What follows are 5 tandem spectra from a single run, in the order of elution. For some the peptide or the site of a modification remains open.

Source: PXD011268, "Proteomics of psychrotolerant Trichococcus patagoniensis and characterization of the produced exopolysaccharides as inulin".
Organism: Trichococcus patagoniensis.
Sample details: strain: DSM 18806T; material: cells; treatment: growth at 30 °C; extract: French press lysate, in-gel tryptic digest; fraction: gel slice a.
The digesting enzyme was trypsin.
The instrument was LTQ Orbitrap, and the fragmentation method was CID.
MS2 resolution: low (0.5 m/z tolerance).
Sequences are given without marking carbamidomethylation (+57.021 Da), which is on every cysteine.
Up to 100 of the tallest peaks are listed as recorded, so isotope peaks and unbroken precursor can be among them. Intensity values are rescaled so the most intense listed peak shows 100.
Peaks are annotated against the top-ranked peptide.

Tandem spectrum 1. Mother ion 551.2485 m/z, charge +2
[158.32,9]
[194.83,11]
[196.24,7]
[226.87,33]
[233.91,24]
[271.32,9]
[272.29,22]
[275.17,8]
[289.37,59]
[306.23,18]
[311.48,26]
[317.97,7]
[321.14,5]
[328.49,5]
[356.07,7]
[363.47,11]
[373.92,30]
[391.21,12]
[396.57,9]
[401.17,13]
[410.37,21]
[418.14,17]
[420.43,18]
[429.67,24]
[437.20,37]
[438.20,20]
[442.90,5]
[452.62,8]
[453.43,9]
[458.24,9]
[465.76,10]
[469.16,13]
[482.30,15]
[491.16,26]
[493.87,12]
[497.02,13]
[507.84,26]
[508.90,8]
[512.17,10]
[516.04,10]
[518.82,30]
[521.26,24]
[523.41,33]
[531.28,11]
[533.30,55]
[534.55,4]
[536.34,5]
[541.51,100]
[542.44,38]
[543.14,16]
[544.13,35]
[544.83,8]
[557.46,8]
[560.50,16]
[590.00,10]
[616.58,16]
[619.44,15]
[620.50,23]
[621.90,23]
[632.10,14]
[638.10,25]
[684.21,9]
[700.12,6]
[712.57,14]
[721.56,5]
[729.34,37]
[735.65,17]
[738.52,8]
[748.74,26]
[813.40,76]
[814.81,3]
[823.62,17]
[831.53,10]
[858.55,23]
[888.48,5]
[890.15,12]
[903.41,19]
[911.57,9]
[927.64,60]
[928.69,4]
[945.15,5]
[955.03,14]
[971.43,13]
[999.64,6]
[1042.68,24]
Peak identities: no ion series assigned
Interpretation: unknown

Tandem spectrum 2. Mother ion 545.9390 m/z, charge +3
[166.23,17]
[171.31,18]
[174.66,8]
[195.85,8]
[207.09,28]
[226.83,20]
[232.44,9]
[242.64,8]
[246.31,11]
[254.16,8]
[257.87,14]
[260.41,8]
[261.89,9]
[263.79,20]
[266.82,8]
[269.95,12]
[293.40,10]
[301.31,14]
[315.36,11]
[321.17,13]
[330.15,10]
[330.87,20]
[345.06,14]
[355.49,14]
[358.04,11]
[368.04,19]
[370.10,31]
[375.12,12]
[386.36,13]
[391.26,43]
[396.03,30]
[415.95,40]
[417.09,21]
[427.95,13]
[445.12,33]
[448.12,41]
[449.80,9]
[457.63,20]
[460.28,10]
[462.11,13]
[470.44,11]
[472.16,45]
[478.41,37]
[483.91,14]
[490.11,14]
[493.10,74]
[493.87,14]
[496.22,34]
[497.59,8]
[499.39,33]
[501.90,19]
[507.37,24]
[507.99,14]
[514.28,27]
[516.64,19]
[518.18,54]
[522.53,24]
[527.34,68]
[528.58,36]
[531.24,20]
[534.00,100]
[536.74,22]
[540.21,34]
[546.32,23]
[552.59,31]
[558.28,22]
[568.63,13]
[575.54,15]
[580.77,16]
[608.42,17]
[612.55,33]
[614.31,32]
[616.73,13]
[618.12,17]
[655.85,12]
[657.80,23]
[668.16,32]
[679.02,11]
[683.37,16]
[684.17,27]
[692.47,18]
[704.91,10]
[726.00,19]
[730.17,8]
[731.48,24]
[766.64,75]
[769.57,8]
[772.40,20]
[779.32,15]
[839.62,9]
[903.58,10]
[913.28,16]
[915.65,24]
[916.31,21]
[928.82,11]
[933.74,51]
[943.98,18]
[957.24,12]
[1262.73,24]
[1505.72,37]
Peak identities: no ion series assigned
Interpretation: no reliable match

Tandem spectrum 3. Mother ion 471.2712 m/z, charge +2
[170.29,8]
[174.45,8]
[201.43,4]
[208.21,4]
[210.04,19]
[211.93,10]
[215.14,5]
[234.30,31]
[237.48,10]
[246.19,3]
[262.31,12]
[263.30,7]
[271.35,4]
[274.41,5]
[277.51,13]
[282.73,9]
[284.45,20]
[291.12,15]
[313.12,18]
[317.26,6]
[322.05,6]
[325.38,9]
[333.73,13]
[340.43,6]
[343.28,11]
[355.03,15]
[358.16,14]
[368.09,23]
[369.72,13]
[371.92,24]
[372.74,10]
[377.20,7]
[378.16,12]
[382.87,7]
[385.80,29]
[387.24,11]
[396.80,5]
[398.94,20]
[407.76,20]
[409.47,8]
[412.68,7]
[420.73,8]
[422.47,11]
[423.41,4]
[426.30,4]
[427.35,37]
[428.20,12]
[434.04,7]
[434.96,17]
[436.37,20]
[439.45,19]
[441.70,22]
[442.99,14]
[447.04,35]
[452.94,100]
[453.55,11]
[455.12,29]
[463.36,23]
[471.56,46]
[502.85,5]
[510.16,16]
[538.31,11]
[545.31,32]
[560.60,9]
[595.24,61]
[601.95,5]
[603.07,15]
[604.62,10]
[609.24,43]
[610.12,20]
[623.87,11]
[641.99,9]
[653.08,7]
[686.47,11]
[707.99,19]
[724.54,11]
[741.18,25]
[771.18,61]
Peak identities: no ion series assigned
Interpretation: unknown

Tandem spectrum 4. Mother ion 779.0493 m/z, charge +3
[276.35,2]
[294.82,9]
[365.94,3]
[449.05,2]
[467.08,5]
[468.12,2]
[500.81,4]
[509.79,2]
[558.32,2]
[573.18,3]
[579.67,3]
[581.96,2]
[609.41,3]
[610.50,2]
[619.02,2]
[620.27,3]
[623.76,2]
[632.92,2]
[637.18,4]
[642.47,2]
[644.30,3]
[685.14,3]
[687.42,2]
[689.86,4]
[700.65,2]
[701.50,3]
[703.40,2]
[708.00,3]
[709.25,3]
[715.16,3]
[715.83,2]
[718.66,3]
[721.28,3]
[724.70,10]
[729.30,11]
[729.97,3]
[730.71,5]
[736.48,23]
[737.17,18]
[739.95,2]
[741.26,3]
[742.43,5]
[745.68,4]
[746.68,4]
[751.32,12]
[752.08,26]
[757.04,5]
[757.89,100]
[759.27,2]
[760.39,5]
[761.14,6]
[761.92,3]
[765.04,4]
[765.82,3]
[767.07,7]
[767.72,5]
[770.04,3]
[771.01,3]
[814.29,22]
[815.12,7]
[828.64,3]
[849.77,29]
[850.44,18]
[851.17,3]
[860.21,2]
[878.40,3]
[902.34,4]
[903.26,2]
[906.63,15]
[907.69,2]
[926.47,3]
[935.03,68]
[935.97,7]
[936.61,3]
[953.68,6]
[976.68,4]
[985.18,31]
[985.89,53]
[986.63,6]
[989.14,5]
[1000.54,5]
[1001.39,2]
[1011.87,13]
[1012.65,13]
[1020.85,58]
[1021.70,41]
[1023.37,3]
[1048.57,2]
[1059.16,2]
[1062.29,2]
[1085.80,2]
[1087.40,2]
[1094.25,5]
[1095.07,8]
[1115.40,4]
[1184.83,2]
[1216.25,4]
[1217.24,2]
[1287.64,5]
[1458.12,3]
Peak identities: no ion series assigned
Interpretation: none found

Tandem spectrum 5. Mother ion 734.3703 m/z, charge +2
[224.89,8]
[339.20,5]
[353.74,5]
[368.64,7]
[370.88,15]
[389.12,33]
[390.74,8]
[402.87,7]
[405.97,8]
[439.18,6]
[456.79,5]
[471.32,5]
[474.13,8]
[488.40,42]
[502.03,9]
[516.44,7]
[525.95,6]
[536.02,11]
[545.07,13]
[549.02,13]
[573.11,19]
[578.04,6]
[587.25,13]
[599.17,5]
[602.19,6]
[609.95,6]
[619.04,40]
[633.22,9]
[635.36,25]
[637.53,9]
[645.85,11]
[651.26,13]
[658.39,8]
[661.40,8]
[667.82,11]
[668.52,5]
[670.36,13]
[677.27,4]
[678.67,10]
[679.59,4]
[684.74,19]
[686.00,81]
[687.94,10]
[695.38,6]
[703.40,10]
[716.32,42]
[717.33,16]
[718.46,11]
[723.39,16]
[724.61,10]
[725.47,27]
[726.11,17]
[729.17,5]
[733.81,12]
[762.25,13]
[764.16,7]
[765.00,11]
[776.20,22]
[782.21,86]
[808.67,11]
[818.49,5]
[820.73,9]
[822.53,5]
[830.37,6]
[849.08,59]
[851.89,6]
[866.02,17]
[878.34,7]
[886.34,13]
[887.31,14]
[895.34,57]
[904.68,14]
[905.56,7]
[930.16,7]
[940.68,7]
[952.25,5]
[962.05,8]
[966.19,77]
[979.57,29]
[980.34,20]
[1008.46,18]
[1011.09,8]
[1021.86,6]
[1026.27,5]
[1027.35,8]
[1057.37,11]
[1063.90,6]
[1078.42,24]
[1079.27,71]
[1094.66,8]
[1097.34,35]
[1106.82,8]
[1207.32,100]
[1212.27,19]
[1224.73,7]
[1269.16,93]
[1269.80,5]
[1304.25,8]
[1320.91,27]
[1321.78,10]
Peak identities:
389.12 y3 +QNK
619.04 y5 +MV
782.21 y6 +Y
895.34 y7 +L
966.19 y8 +A
1097.34 y9 +M
549.02 y9 2+
1212.27 y10 +D
1269.16 y11 +G
635.36 y11 2+
684.74 y12 2+ +V
370.88 b4
502.03 b5 +M
573.11 b6 +A
686.00 b7 +L
849.08 b8 +Y
1079.27 b10 +MV
1207.32 b11 +Q
602.19 y5-NH3
764.16 y6-H2O
878.34 y7-NH3
474.13 a5
952.25 a9
Interpretation: VVGDMALYMVQNK
Certainty: 0.99
Modifications: none
Calculated monoisotopic mass: 1466.7262 Da
Mass error: -0.1 ppm
Species: Trichococcus patagoniensis
Stretches of unproven order: M9-V10, N12-K13